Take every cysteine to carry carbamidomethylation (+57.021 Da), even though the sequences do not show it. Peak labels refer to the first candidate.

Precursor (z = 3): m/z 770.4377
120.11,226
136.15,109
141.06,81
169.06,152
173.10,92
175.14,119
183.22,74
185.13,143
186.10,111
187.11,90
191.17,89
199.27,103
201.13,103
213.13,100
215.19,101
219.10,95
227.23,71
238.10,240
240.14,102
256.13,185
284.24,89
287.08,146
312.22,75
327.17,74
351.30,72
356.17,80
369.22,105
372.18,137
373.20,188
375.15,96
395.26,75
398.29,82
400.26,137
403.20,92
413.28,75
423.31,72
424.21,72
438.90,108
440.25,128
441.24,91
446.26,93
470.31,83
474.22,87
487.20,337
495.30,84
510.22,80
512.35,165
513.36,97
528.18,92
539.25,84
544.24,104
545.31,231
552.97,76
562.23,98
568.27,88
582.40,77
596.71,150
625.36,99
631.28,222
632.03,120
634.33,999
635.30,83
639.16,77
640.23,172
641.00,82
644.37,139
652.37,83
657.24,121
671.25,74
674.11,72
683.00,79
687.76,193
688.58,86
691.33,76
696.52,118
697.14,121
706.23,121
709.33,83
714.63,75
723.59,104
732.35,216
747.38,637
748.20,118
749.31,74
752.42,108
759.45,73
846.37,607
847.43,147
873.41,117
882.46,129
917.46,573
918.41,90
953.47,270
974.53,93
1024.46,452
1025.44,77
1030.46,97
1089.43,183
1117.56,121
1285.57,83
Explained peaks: nothing assigned
Candidate sequences: unknown
Observed mass: 2308.291 Da

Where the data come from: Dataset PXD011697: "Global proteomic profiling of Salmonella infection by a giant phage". Sampled organism(s): Salmonella phage SPN3US. The sample: material: cells; medium: M9CA medium with glucose. Protease for the digest: trypsin. Tandem mass spectra were obtained on Orbitrap Fusion Lumos. Fragment masses are of low resolution, good to about 0.5 m/z.